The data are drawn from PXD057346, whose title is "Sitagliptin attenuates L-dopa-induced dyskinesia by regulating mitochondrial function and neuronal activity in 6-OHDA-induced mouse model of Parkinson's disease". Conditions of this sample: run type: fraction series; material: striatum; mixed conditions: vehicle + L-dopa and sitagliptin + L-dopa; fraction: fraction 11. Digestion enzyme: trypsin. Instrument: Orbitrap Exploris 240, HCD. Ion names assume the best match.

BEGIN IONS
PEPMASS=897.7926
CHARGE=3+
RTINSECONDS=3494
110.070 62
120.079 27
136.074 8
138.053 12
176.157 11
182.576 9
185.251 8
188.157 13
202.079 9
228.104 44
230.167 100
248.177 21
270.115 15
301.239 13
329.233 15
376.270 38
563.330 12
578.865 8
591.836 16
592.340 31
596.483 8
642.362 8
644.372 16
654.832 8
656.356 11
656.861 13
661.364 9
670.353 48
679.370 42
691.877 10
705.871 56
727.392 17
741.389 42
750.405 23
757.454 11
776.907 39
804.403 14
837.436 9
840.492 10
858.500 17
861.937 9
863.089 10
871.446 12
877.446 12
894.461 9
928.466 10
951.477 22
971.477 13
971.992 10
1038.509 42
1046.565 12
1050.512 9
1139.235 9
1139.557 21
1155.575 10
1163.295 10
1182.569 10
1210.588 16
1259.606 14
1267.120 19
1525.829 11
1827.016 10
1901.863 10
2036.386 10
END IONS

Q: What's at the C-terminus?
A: Lysine (K).

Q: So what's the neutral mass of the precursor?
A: (m/z − 1.00728) × 3 = 2690.356 Da.

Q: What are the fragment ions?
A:
ion	m/z
y1 +K[TMT6plex]	376.270
y3 +SE	592.340
y4 +S	679.370
y5 +A	750.405
y6 +S	837.436
y7 +G	894.461
y8 +G	951.477
y9 +S	1038.509
y10 +T	1139.557
y11 +A	1210.588
b1 +[TMT6plex]-V	329.233
b3 +FS	563.330
b10^2	670.353
b11^2 +A	705.871
b12^2 +A	741.389
b13^2 +A	776.907
b18^2	971.477
b20^2 +AS	1050.512
y4-H2O	661.364
b8-NH3	1046.565
b15-H2O^2	861.937
a1	301.239
int(SGG)	202.079
imm(F)	120.079
cleaved tag	230.167

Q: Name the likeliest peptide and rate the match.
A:
1. [TMT6plex]-VFSVRGTSFEAAATSGGSASSEK[TMT6plex]	high, 99%

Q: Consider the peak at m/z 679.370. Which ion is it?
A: m/z: 679.370 | Ion: y4 | Description: the last 4 residues (SSEK), charge 1+

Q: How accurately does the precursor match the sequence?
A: Theory gives m/z 897.8045; the error is then -13.3 ppm.

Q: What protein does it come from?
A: Electron transfer flavoprotein subunit alpha, mitochondrial (Etfa, Q99LC5), residues 165 to 187.